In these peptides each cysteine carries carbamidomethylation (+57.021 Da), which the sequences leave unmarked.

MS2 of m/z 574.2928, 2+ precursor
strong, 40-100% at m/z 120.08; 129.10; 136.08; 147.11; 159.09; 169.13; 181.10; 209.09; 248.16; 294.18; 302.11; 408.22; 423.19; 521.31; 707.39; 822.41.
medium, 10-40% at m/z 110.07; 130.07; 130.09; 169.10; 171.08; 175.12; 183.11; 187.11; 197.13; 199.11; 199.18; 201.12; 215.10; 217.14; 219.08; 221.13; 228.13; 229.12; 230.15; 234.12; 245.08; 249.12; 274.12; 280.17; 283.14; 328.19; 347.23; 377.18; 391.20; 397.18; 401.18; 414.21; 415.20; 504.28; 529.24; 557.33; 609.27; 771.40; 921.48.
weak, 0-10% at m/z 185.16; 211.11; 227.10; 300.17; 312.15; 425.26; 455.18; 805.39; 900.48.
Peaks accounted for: 147.11 = y1 +K, 294.18 = y2 +F, 408.22 = y3 +N, 521.31 = y4 +L, 707.39 = y5 +W, 822.41 = y6 +D, 921.48 = y7 +V, 227.10 = b2 +EP, 129.10 = y1-18, 130.09 = y1-17, 391.20 = y3-17, 504.28 = y4-17, 805.39 = y6-17, 209.09 = b2-18, 423.19 = b4-18, 609.27 = b5-18, 199.11 = a2, 169.13 = int(PV-28), 187.11 = int(VD-28), 197.13 = int(PV), 215.10 = int(VD), 228.13 = int(LN), 274.12 = int(DW-28), 300.17 = int(WL), 302.11 = int(DW), 312.15 = int(PVD), 401.18 = int(VDW), 414.21 = int(WLN), 415.20 = int(DWL), 529.24 = int(DWLN), 120.08 = imm F, 159.09 = imm W
Putative peptide: EPVDWLNFK (almost certain, 99%)
Mods: none | Calculated monoisotopic mass: 1146.5710 Da | Share of listed intensity explained: 64%

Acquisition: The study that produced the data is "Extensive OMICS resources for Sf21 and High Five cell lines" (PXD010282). The study's record names Spodoptera frugiperda and Trichoplusia ni. Sample details: strain: Sf21; material: cells; extract: tryptic peptides, high pH reversed-phase prefractionated; method: MaxQuant Andromeda peak list, HCD FTMS. Proteolysis was carried out with trypsin. Charge deconvolution was applied to those fragments whose charge was readable.